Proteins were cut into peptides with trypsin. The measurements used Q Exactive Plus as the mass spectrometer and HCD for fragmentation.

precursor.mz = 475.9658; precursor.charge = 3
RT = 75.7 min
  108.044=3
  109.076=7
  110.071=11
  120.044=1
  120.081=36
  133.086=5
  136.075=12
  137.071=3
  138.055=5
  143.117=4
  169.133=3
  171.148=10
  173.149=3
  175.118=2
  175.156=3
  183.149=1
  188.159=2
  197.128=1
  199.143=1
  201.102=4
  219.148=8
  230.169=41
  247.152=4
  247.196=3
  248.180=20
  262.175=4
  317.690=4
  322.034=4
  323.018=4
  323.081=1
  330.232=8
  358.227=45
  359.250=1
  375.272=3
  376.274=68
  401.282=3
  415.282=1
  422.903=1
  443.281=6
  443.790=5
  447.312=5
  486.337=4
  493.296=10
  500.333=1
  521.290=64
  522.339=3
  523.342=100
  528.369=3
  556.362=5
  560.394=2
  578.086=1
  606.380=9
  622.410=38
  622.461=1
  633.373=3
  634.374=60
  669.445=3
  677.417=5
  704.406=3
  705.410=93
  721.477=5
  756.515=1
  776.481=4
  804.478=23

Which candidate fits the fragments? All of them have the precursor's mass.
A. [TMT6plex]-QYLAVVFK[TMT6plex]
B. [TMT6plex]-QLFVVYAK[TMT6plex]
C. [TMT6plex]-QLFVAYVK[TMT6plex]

Option A. Number of matched b and y ions: 10 for A, 3 for B and 2 for C.

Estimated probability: 0.99
What each peak is:
m/z 120.08: immonium F
m/z 136.08: immonium Y
m/z 171.15: int(VV-CO)
m/z 199.14: int(VV)
m/z 230.17: cleaved tag
m/z 262.18: y2++
m/z 330.23: a1
m/z 358.23: b1
m/z 359.25: y1-NH3
m/z 376.27: y1
m/z 493.30: a2
m/z 521.29: b2
m/z 523.34: y2
m/z 606.38: a3
m/z 622.41: y3
m/z 634.37: b3
m/z 677.42: a4
m/z 705.41: b4
m/z 721.48: y4
m/z 776.48: a5
m/z 804.48: b5